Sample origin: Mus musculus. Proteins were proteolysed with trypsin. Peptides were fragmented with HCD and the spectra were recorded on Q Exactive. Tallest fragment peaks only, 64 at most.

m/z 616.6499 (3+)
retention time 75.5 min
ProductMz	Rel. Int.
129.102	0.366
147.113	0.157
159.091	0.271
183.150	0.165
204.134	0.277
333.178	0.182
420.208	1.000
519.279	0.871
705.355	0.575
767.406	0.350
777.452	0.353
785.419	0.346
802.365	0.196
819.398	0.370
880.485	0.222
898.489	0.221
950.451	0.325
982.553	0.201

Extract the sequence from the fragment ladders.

The neutral mass of the precursor (m/z 616.6499, 3+) is 1846.928 Da.

y ladder from the C-terminus, baseline water + proton = 19.018:
y1 147.113: +128.095 = K
y2 204.134: +57.021 = G
y3 333.178: +129.044 = E
y4 420.208: +87.030 = S
y5 519.279: +99.071 = V
y6 705.355: +186.076 = W
y7 819.398: +114.043 = N
y8 950.451: +131.053 = M
Spacing between the final y ion and MH+: 897.48 = an open gap

b series, reading in from the N-terminus, initial value a proton (1.007):
b? 785.419: +784.412 = an open gap
b? 898.489: +113.070 = L/I

The steps fix [gap 784.412]LMNWVSEGK, where a mass stands for residues that they leave open. Read L as L or I.

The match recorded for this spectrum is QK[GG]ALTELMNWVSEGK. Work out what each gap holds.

QK[GG]ALTE accounts for the 784.412 gap (calc. 784.408).
Its calculated mass is 1846.925 Da, and the precursor gives 1846.928.

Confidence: secure
Fragment ions: {"420.208": "y4", "519.279": "y5", "705.355": "y6", "819.398": "y7", "129.102": "y1-H2O", "767.406": "b6-H2O", "785.419": "b6", "950.451": "y8", "204.134": "y2", "159.091": "immonium W", "880.485": "b7-H2O", "898.489": "b7", "802.365": "y7-NH3", "333.178": "y3", "147.113": "y1"}